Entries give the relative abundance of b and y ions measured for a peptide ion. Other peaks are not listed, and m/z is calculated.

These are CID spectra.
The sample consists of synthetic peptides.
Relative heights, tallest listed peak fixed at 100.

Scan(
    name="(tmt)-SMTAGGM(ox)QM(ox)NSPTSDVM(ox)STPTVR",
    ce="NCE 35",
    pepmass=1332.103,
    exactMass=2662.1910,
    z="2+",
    peaks=[(472.288, 60, "y4"), (549.290, 20, "b3"), (573.336, 20, "y5"), (620.328, 40, "b4"), (660.367, 40, "y6"), (677.349, 20, "b5"), (734.370, 20, "b6"), (906.471, 100, "y8"), (1009.464, 20, "b8"), (1270.543, 60, "b10"), (1306.631, 60, "y12"), (1357.575, 20, "b11"), (1393.663, 40, "y13"), (1507.706, 20, "y14"), (1757.734, 60, "b15")]
)

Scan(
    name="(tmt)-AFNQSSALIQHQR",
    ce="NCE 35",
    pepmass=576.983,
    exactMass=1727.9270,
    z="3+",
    peaks=[(175.119, 3, "y1"), (220.622, 7, "y3^2"), (284.651, 2, "y4^2"), (301.207, 12, "b1"), (303.178, 19, "y2"), (341.193, 9, "y5^2"), (397.735, 17, "y6^2"), (433.254, 24, "y7^2"), (440.236, 48, "y3"), (448.276, 27, "b2"), (476.770, 9, "y8^2"), (520.286, 19, "y9^2"), (562.319, 79, "b3"), (568.295, 93, "y4"), (584.315, 2, "y10^2"), (641.337, 5, "y11^2"), (681.379, 100, "y5"), (690.377, 20, "b4"), (713.886, 33, "b11^2"), (714.871, 5, "y12^2"), (777.409, 31, "b5"), (794.463, 36, "y6"), (864.441, 10, "b6"), (865.500, 22, "y7"), (935.478, 38, "b7"), (952.532, 19, "y8"), (1039.564, 7, "y9"), (1048.562, 26, "b8"), (1161.646, 6, "b9"), (1289.705, 6, "b10")]
)

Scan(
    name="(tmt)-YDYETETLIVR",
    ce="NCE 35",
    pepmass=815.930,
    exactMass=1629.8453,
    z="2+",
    peaks=[(274.187, 2, "y2"), (301.205, 2, "y5^2"), (365.727, 7, "y6^2"), (387.271, 3, "y3"), (393.234, 13, "b1"), (500.355, 3, "y4"), (508.260, 88, "b2"), (601.403, 40, "y5"), (671.324, 12, "b3"), (730.446, 7, "y6"), (800.366, 36, "b4"), (831.493, 30, "y7"), (901.414, 10, "b5"), (960.536, 13, "y8"), (1030.457, 28, "b6"), (1123.599, 100, "y9"), (1131.504, 15, "b7"), (1238.626, 31, "y10"), (1244.588, 17, "b8"), (1357.672, 20, "b9"), (1456.741, 17, "b10")]
)

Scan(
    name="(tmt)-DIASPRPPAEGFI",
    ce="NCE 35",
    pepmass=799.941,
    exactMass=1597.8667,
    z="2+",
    peaks=[(279.170, 2, "y2"), (345.197, 91, "b1"), (435.256, 7, "b6^2"), (458.281, 43, "b2"), (465.234, 1, "y4"), (483.782, 3, "b7^2"), (529.318, 51, "b3"), (532.309, 2, "b8^2"), (536.271, 2, "y5"), (567.827, 13, "b9^2"), (571.304, 9, "y11^2"), (616.350, 52, "b4"), (627.846, 2, "y12^2"), (632.348, 88, "b10^2"), (633.324, 53, "y6"), (660.859, 27, "b11^2"), (713.403, 9, "b5"), (730.377, 100, "y7"), (734.393, 63, "b12^2"), (869.504, 45, "b6"), (886.478, 7, "y8"), (966.557, 6, "b7"), (983.531, 71, "y9"), (1070.563, 52, "y10"), (1134.647, 3, "b9"), (1141.600, 76, "y11"), (1254.684, 69, "y12"), (1263.689, 4, "b10"), (1320.711, 5, "b11"), (1467.779, 2, "b12")]
)

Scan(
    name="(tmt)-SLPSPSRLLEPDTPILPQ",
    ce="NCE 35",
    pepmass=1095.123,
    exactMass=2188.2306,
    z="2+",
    peaks=[(430.286, 4, "b2"), (567.350, 2, "y5"), (614.371, 1, "b4"), (655.388, 4, "b10^2"), (668.398, 4, "y6"), (761.427, 26, "b12^2"), (798.456, 1, "b6"), (811.951, 6, "b13^2"), (860.478, 4, "b14^2"), (880.477, 6, "y8"), (917.020, 25, "b15^2"), (954.557, 1, "b7"), (973.562, 100, "b16^2"), (1009.520, 1, "y9"), (1022.088, 5, "b17^2"), (1067.641, 2, "b8"), (1180.725, 3, "b9"), (1309.768, 18, "b10"), (1521.847, 17, "b12"), (1575.874, 2, "y14"), (1622.895, 7, "b13"), (1759.959, 7, "y16"), (1833.032, 4, "b15"), (1873.043, 1, "y17"), (1946.116, 18, "b16")]
)

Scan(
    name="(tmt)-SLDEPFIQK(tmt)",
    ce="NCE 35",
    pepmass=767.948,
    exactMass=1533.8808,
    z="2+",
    peaks=[(317.202, 7, "b1"), (376.276, 21, "y1"), (430.286, 7, "b2"), (504.334, 16, "y2"), (545.313, 100, "b3"), (609.850, 2, "y8^2"), (617.418, 10, "y3"), (674.356, 56, "b4"), (861.540, 69, "y5"), (918.477, 11, "b6"), (990.582, 69, "y6"), (1031.561, 14, "b7"), (1105.609, 14, "y7"), (1159.620, 14, "b8"), (1218.693, 8, "y8")]
)

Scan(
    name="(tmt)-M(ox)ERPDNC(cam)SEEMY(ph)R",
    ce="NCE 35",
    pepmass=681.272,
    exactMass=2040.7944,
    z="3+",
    peaks=[(331.678, 8, "b3^2"), (377.206, 5, "b1"), (380.205, 5, "b4^2"), (418.149, 10, "y2"), (437.718, 100, "b5^2"), (447.657, 3, "y6^2"), (494.740, 8, "b6^2"), (506.248, 7, "b2"), (527.672, 5, "y7^2"), (549.189, 39, "y3"), (574.755, 14, "b7^2"), (584.694, 7, "y8^2"), (618.271, 32, "b8^2"), (642.207, 36, "y9^2"), (662.349, 22, "b3"), (690.733, 3, "y10^2"), (747.314, 36, "b10^2"), (759.402, 5, "b4"), (768.784, 10, "y11^2"), (807.274, 8, "y5"), (812.834, 32, "b11^2"), (833.305, 5, "y12^2"), (874.429, 7, "b5"), (894.306, 37, "y6"), (934.349, 24, "b12^2"), (988.472, 2, "b6"), (1054.337, 5, "y7"), (1168.380, 68, "y8"), (1380.460, 7, "y10")]
)

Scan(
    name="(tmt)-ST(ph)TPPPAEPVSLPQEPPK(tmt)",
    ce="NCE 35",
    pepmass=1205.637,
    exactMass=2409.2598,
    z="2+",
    peaks=[(376.276, 26, "y1"), (473.328, 13, "y2"), (498.216, 6, "b2"), (570.381, 97, "y3"), (599.264, 13, "b3"), (660.890, 2, "y10^2"), (696.317, 3, "b4"), (699.424, 8, "y4"), (760.930, 1, "y12^2"), (793.369, 2, "b5"), (809.456, 1, "y13^2"), (827.482, 3, "y5"), (857.982, 3, "y14^2"), (890.422, 4, "b6"), (906.509, 43, "y15^2"), (924.535, 100, "y6"), (957.033, 2, "y16^2"), (961.459, 8, "b7"), (1037.619, 11, "y7"), (1047.540, 3, "y17^2"), (1090.502, 28, "b8"), (1124.651, 18, "y8"), (1187.555, 1, "b9"), (1223.720, 1, "y9"), (1286.623, 7, "b10"), (1320.772, 35, "y10"), (1373.655, 3, "b11"), (1449.815, 3, "y11"), (1486.739, 5, "b12"), (1617.905, 2, "y13"), (1711.851, 2, "b14"), (1714.958, 6, "y14"), (1812.010, 21, "y15"), (1840.893, 11, "b15"), (1913.058, 4, "y16")]
)

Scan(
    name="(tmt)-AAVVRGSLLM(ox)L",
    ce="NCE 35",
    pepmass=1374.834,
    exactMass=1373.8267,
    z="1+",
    peaks=[(471.313, 21, "b3"), (570.381, 30, "b4"), (726.482, 89, "b5"), (783.504, 12, "b6"), (805.460, 4, "y7"), (870.536, 15, "b7"), (904.528, 4, "y8"), (983.620, 18, "b8"), (1003.597, 5, "y9"), (1074.634, 6, "y10"), (1096.704, 36, "b9"), (1243.739, 100, "b10")]
)